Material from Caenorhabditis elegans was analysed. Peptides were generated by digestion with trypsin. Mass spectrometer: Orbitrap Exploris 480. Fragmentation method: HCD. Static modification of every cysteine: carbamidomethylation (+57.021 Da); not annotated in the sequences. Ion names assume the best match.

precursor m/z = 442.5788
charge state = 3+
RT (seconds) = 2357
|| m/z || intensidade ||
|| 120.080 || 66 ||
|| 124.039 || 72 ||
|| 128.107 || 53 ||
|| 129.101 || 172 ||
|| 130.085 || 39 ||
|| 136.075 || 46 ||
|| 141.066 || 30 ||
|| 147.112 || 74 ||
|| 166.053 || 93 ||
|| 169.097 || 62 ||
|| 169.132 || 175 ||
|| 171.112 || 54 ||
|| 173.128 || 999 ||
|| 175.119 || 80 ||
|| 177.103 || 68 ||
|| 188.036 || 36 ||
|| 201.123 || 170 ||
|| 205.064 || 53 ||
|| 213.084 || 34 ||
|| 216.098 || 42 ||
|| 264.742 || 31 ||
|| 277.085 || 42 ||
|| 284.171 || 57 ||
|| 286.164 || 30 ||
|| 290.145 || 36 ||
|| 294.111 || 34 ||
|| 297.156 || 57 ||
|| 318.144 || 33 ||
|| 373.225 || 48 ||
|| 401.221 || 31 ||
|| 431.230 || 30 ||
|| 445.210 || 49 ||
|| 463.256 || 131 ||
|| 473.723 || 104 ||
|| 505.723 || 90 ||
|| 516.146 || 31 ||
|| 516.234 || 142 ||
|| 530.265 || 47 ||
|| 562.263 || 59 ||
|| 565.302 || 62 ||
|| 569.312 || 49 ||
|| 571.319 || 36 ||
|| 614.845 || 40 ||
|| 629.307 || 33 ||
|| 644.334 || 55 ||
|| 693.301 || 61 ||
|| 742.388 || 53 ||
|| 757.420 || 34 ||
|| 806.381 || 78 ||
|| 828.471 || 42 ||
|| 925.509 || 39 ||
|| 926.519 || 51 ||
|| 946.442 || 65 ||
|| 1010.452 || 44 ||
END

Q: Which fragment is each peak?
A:
175.119,y1+
290.145,y2+
516.234,y4+
644.334,y5+
757.420,y6+
828.471,y7+
925.509,y8+
463.256,y8++
565.302,y10++
614.845,y11++
401.221,b4+
569.312,b6+
169.132,a2+
373.225,a4+
120.080,immonium F

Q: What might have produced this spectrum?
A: PVGFPAIKPEDR
P(correct): 99%

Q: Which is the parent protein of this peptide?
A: Spindle-defective protein 2 (spd-2, P91870), residues 746 to 757.

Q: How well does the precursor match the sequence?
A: A theoretical m/z of 442.5786 puts the error at +0.5 ppm.